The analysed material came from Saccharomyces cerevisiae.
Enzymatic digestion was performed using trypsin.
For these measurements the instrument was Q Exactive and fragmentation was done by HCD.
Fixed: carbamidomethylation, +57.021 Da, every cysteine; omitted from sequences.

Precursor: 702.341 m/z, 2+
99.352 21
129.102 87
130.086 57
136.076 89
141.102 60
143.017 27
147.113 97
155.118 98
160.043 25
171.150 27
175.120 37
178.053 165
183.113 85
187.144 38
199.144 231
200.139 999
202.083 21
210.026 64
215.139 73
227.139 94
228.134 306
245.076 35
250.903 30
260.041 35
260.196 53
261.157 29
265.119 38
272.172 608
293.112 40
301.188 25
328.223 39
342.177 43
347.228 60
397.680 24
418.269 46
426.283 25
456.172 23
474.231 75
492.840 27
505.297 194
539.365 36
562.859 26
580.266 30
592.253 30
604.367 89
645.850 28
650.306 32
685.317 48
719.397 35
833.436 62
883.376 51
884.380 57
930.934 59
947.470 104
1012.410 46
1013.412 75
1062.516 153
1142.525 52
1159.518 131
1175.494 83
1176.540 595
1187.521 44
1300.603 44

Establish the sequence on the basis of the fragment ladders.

The 2+ precursor at m/z 702.341 corresponds to a neutral mass of 1402.667 Da.

From a start of water plus a proton (19.018), the y ions read from the C-terminal end:
y1 147.113: +128.095 = K
y2 260.196: +113.083 = L/I
y3 347.228: +87.032 = S
y4 418.269: +71.041 = A
y5 505.297: +87.028 = S
y6 604.367: +99.070 = V
y7 719.397: +115.030 = D
y8 833.436: +114.039 = N
y9 947.470: +114.034 = N
y10 1062.516: +115.046 = D
y11 1176.540: +114.024 = N
From the last y ion to the intact peptide (MH+): 227.13 = a gap that could be A + R, or L/I + N, or Q + V

From the N-terminus, the b series, with one proton (1.007) as its origin:
b2 228.134: +227.127 = a gap that could be A + R, or L/I + N, or Q + V
b3 342.177: +114.043 = N

The steps fix [227.127]NDNNDVSASLK, where a mass stands for residues that they leave open. Each L may be isoleucine.

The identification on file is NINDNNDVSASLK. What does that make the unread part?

227.127 Da is NI, whose residues add up to 227.127.
Whole peptide: calculated 1402.669 Da, measured 1402.667.

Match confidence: 99%
Annotation: 129.102 y1-18; 130.086 y1-17; 147.113 y1; 200.139 a2; 228.134 b2; 260.196 y2; 342.177 b3; 347.228 y3; 418.269 y4; 505.297 y5; 580.266 y11-17^2; 604.367 y6; 719.397 y7; 833.436 y8; 947.470 y9; 1062.516 y10; 1159.518 y11-17; 1176.540 y11